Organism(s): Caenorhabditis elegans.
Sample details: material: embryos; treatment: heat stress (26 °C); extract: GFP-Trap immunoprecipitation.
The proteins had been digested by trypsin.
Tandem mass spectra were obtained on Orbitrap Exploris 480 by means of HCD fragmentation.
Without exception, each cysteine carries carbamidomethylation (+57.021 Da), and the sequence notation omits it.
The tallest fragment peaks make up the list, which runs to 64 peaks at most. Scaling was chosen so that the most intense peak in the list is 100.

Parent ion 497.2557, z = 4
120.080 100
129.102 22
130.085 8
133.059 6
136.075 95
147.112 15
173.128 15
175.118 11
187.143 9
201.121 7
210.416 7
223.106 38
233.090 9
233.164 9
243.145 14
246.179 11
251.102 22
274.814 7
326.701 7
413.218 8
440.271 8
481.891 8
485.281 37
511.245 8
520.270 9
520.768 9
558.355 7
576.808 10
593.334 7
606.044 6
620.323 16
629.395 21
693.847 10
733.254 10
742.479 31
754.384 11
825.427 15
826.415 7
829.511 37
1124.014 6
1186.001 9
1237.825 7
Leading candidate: VGGDVTAFSLDVANAEHRK 0.90
Modified residues: none
Elemental formula: C85H136N26O29
Calculated monoisotopic mass: 1984.9967 Da
Matched intensity: 35%
Cleavages seen: 8 of 18
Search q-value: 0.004
From protein: DeHydrogenases, Short chain (CELE_R119.3, O61709)
Organism: Caenorhabditis elegans
Observed mass: 1984.994 Da
Order taken from the database: V1-A7, D11-V12, N14-E16, H17-R18
Ions assigned: F immonium = 120.080 | a2 = 129.102 | y1-NH3 = 130.085 | y1 = 147.112 | y7²⁺ = 413.218 | y3 = 440.271 | b6-H2O = 511.245 | y9²⁺ = 520.270 | y9²⁺+i = 520.768 | y10²⁺ = 576.808 | y11²⁺ = 620.323 | y12²⁺ = 693.847 | y6 = 754.384 | y7 = 825.427